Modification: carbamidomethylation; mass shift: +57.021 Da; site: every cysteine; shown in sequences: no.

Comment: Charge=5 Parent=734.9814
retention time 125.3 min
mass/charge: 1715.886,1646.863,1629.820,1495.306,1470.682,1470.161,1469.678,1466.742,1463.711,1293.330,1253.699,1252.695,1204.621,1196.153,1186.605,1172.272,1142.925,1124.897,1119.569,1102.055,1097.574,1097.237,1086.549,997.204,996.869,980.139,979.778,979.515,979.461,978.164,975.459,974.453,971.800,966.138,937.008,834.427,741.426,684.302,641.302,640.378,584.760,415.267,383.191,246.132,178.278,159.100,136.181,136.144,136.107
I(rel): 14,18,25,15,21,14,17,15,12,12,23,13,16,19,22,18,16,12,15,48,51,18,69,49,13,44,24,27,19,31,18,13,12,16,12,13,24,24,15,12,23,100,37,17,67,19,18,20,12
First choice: VQAVQPTLILQDGDVINLGDRQLTVM[+15.9949]HM[+15.9949]PGHSR, probability 90%
Modifications: oxidation on M26 and oxidation on M28
Chemical formula: C156H260N48O50S2
Precursor error: -0.4 ppm
Intensity explained: 41%
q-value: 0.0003
From protein: Acyl-coenzyme A thioesterase MBLAC2 (Mblac2, Q8BL86)
Residues: 140-172
Species: Mus musculus
Measured neutral mass: 3669.871 Da
Residues whose order the peaks leave open: V1-A3, Q5-P6, L8-Q22, T24-H27, M28-G30
Peak assignments: [(159.100, "z(1)"), (246.132, "z(2)"), (383.191, "z(3)"), (415.267, "c(4)"), (584.760, "z(10)^2"), (640.378, "c(6)"), (641.302, "z(11)^2"), (684.302, "z(6)"), (741.426, "c(7)"), (996.869, "c(27)^3"), (1086.549, "z(29)^3"), (1097.237, "c(30)^3"), (1097.574, "c(30)^3 M+1"), (1119.569, "z(30)^3"), (1142.925, "c(31)^3"), (1196.153, "c(22)^2"), (1252.695, "c(23)^2")]

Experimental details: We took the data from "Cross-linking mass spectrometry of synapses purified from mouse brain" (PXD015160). The sample was sourced from Mus musculus. Synaptosomes cross-linked with 1 mM DSSO, urea denaturation, DTT/iodoacetamide, Lys-C and trypsin digestion, C18 desalting, SCX fractionation; C18 reversed-phase LC, Orbitrap Fusion CID-MS2-MS3-ETD-MS2. Recorded for this sample: material: hippocampal synaptosomes; treatment: DSSO cross-linking. Proteolytic enzyme: trypsin. The instrument was LTQ Orbitrap, and the fragmentation method was ETD.